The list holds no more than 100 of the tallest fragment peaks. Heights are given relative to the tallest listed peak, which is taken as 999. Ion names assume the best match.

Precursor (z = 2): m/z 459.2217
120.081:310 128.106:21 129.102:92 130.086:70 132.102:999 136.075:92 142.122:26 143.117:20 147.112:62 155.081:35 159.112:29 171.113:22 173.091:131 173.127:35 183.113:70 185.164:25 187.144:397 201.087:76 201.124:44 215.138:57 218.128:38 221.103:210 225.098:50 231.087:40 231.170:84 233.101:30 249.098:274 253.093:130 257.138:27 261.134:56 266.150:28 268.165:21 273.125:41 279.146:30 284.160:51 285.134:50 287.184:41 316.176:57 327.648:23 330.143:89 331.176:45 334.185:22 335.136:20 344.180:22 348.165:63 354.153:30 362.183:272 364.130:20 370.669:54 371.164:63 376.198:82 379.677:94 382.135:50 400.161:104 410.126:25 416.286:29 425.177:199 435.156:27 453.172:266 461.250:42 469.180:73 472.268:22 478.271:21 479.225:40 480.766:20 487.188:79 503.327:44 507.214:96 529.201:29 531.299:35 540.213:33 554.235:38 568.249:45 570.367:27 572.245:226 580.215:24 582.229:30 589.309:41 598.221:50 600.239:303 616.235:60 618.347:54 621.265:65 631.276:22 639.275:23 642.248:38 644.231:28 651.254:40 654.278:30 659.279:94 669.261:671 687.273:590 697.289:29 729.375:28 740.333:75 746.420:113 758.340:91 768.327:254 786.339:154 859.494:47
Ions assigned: 120.08: Imm-F; 132.10: y1; 173.09: a2; 201.09: b2; 225.10: internal DH-CO; 231.17: y2; 253.09: internal DH; 257.14: internal HF-CO; 285.13: internal HF; 335.14: b6-H2O++; 382.14: internal EDH; 400.16: internal DHF; 425.18: a4; 453.17: b4; 529.20: internal EDHF; 572.25: a5; 582.23: b5-H2O; 600.24: b5; 659.28: a6; 669.26: b6-H2O; 687.27: b6; 768.33: b7-H2O; 786.34: b7
Ranking:
1) AEDHFSVI | 0.95
PTMs: none
Error: -0.2 ppm
Backbone bonds with an ion: 5 of 7
Protein's organism: Homo sapiens
Neutral mass: 916.429 Da
Specificity: one end was not made by the enzyme

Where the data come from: The sample material stems from Homo sapiens. Conditions of this sample: material: L-PRF conditioned medium; extract: conditioned medium, 3 kDa ultrafiltration. Digestion: trypsin. How were the spectra acquired? On LTQ Orbitrap Elite, using HCD.